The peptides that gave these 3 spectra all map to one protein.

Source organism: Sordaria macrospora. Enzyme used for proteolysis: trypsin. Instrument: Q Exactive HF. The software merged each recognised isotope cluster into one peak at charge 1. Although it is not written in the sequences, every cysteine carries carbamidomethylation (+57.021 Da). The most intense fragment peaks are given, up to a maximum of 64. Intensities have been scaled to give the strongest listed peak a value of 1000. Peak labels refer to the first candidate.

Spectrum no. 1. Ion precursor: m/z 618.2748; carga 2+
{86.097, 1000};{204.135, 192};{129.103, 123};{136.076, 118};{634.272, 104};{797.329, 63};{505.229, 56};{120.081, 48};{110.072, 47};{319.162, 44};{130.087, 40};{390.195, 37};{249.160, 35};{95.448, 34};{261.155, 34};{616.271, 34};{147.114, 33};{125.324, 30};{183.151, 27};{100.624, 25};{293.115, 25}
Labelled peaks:
ion	m/z
y1	147.114
y2	204.135
y3	319.162
y4	390.195
y5	505.229
y6	634.272
y7	797.329
y1-H2O	129.103
y1-NH3	130.087
internal YE	293.115
immonium L/I	86.097
immonium Y	136.076
Candidates, best first:
- [-17.0265]-QDVLYEDADGK [99%]

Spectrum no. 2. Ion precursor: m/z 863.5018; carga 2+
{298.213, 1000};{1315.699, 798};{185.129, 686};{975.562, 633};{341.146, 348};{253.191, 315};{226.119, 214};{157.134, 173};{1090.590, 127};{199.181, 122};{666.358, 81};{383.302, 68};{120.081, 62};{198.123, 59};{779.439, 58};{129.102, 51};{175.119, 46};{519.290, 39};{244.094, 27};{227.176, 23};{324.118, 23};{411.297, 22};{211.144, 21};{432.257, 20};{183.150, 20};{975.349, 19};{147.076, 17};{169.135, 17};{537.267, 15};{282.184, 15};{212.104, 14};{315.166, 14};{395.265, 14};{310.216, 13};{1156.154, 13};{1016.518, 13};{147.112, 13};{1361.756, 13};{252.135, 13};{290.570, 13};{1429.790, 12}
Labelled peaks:
ion	m/z
y1	175.119
y4	432.257
y5	519.290
y6	666.358
y7	779.439
y9	975.562
y10	1090.590
y12	1315.699
b2	185.129
b3	298.213
b4	411.297
a2	157.134
a4	383.302
internal IP-CO	183.150
internal PQ-CO	198.123
internal II-CO	199.181
internal IP	211.144
internal PQ	226.119
internal II	227.176
internal QD	244.094
internal PQD	341.146
internal AIIP	395.265
internal PQDPV	537.267
immonium F	120.081
Candidates, best first:
- LAIIPQDPVLFSGTVR [99%]

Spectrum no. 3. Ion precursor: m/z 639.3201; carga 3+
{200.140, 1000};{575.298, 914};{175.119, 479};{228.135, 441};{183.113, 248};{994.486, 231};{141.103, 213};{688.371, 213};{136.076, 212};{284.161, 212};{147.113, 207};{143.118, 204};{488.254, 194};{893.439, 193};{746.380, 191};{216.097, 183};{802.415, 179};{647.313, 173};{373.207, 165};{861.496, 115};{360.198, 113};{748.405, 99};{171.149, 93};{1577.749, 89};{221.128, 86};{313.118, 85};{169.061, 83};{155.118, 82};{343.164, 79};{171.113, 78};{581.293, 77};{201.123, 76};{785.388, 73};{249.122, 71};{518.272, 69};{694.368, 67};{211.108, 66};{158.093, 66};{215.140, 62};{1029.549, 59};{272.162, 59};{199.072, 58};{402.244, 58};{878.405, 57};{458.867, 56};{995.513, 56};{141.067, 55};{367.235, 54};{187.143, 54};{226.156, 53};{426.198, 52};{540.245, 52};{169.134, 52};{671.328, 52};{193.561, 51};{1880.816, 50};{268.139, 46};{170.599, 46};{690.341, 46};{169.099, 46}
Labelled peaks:
ion	m/z
y1	175.119
y3	360.198
y4	488.254
y5	575.298
y6	688.371
y7	802.415
y10	1029.549
b2	228.135
b3	343.164
b6	671.328
y1-NH3	158.093
y7-NH3	785.388
b2-NH3	211.108
b5-H2O	540.245
a2	200.140
internal GL-CO	143.118
internal GL	171.113
internal IS-H2O	183.113
internal IS	201.123
internal SQ	216.097
Candidates, best first:
- NLDSQISEGGLNLSQGQR [99%]

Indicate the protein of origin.
Uncharacterized protein (SMACR_01630, A0A8S8ZWR4).